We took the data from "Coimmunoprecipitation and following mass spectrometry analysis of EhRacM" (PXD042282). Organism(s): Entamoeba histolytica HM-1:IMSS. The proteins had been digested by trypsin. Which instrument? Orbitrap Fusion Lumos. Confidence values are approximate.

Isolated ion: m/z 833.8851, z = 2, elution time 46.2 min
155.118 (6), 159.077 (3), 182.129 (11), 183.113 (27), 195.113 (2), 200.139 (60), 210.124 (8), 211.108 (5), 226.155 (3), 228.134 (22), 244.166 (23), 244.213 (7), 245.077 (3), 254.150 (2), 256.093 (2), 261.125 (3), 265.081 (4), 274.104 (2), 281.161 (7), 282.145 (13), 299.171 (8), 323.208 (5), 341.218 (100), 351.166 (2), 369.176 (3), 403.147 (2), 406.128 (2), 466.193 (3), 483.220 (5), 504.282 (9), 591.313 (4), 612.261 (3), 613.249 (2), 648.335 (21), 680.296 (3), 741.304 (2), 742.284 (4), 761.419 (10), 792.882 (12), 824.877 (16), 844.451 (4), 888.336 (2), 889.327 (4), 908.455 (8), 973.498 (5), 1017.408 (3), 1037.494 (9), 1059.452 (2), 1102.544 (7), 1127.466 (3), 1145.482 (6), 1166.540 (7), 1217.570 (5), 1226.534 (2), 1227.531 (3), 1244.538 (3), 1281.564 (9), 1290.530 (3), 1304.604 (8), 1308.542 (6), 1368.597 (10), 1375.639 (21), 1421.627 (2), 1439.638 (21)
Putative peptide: QVASDEEM[Oxidation]LGSYPPK (high)
Modifications: oxidation on M8 | Elemental formula: C71H111N17O27S | Theoretical neutral mass: 1665.7556 Da | Precursor mass error: +0.0 ppm | Share of listed intensity explained: 83% | Backbone bonds with an ion: 12 of 14 | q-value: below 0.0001 | Measured neutral mass: 1665.756 Da
What each peak is: 341.218: y(3), 200.139: a(2), 244.166: y(2), 228.134: b(2), 1439.638: y(13), 648.335: y(6), 1375.639: y(13)-CH4SO, 824.877: parent-H2O++, 282.145: b(3)-NH3, 1368.597: y(12), 761.419: y(7), 504.282: y(4), 1037.494: y(9), 1281.564: y(11), 210.124: b(2)-H2O, 1304.604: y(12)-CH4SO, 908.455: y(8), 299.171: b(3), 1166.540: y(10), 1102.544: y(10)-CH4SO, 281.161: b(3)-H2O, 1145.482: b(11)-H2O, 1308.542: b(12)-H2O, 211.108: b(2)-NH3, 973.498: y(9)-CH4SO, 323.208: y(3)-H2O, 1217.570: y(11)-CH4SO, 483.220: b(5)-H2O, 591.313: y(5), 844.451: y(8)-CH4SO, 889.327: b(8)-NH3, 742.284: b(7)-NH3, 369.176: b(4)-NH3, 261.125: internal M[Oxidation]L, 159.077: internal AS, 612.261: b(6)-H2O, 226.155: y(2)-H2O, 245.077: internal DE, 256.093: internal ASD-H2O, 741.304: b(7)-H2O, 274.104: internal ASD, 1421.627: y(13)-H2O, 888.336: b(8)-H2O, 195.113: internal PP, 406.128: internal EEM[Oxidation], 613.249: b(6)-NH3, 403.147: internal ASDE